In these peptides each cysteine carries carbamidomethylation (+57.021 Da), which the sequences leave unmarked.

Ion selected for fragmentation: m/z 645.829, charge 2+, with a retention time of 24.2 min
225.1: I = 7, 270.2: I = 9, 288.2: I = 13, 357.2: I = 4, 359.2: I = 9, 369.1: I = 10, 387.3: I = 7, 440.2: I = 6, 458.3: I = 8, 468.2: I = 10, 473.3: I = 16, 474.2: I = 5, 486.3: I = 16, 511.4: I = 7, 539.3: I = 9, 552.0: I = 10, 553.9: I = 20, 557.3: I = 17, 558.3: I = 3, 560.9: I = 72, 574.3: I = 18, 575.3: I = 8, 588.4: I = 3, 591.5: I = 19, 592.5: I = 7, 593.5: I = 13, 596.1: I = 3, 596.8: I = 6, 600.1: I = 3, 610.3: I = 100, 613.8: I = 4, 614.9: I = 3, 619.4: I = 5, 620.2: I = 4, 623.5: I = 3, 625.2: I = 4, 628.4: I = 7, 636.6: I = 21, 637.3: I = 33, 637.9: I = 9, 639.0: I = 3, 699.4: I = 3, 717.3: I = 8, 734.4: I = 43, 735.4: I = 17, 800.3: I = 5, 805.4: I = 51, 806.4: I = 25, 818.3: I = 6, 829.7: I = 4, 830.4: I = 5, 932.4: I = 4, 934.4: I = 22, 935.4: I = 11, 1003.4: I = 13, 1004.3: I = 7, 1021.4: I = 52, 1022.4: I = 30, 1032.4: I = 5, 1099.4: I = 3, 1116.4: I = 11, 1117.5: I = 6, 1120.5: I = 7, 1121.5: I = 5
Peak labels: 288.2 (y2), 359.2 (y3), 473.3 (y4), 574.3 (y5), 734.4 (y6), 805.4 (y7), 934.4 (y8), 1021.4 (y9), 1120.5 (y10), 560.9 (y10²⁺), 270.2 (b3), 357.2 (b4), 486.3 (b5), 557.3 (b6), 717.3 (b7), 818.3 (b8), 932.4 (b9), 1003.4 (b10), 1116.4 (b11), 552.0 (y10-H2O²⁺), 539.3 (b6-H2O), 699.4 (b7-H2O), 800.3 (b8-H2O), 1099.4 (b11-NH3), 458.3 (a5), 468.2 (b5-H2O or y8²⁺), 637.3 (precursor-H2O²⁺), 474.2 (y4 13C), 558.3 (b6 13C), 575.3 (y5 13C), 735.4 (y6 13C), 806.4 (y7 13C), 935.4 (y8 13C), 1022.4 (y9 13C), 1117.5 (b11 13C), 1121.5 (y10 13C)
Candidate peptides:
1. VAVSEACTNALR | 0.99
Modifications: only the fixed ones | Elemental formula: C52H91N17O19S | Calculated monoisotopic mass: 1289.6398 Da | Share of listed intensity explained: 66% | Cleavages seen: 10 of 11 | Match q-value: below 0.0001

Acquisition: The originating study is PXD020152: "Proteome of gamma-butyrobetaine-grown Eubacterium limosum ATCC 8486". Derived from Eubacterium limosum. Sample details: strain: ATCC 8486; genome: CP019962.1; material: cells; treatment: gamma-butyrobetaine as growth substrate; dose: 50 mM; medium: defined anaerobic low salt medium. Cleaved with trypsin. Instrument for these spectra: Orbitrap Fusion. Fragment masses are of low resolution, good to about 0.5 m/z.